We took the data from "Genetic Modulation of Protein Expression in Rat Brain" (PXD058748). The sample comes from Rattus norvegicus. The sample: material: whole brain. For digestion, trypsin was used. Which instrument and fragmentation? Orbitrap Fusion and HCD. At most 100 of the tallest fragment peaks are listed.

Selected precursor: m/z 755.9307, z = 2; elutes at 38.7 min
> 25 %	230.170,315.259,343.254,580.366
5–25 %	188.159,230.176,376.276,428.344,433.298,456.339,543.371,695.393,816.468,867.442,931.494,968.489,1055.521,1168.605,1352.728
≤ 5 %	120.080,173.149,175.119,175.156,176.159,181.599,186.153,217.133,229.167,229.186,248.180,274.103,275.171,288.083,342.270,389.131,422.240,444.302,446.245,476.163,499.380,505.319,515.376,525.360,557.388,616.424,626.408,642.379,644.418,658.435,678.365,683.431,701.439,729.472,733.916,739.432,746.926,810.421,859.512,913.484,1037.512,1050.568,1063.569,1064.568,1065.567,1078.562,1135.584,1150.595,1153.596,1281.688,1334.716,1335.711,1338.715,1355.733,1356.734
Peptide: (+229.16)-LLSTGDDFGK(+229.16)
Posterior probability: 0.99
Next best: none found
Modified residues: a TMT 6/10/11-plex tag on the N-terminus and a TMT 6/10/11-plex tag on K10
Chemical formula: C62[13C]8H113N13[15N]2O21
Monoisotopic mass: 1509.8445 Da
Error: +1.6 ppm
Share of listed intensity explained: 80%
Bond coverage: 9 of 9
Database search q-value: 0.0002
From protein: Echinoderm microtubule-associated protein-like 1 (Eml1, Q4V8C3)
Residues: 752-761
Organism: Rattus norvegicus
Assignments: immonium F 120.080, cleaved tag 230.170, int TGD 274.103, int GDD 288.083, a1 315.259, b1 343.254, y1 376.276, int TGDD 389.131, a2 428.344, y2 433.298, b2 456.339, a3 515.376, b3-H2O 525.360, b3 543.371, y3 580.366, a4 616.424, b4-H2O 626.408, b4 644.418, y4-NH3 678.365, b5-H2O 683.431, y4 695.393, b5 701.439, p-H2O++ 746.926, y5 810.421, b6 816.468, y6 867.442, b7-H2O 913.484, b7 931.494, y7 968.489, y8-H2O 1037.512, a8 1050.568, y8 1055.521, b8 1078.562, b9 1135.584, y9-H2O 1150.595, y9 1168.605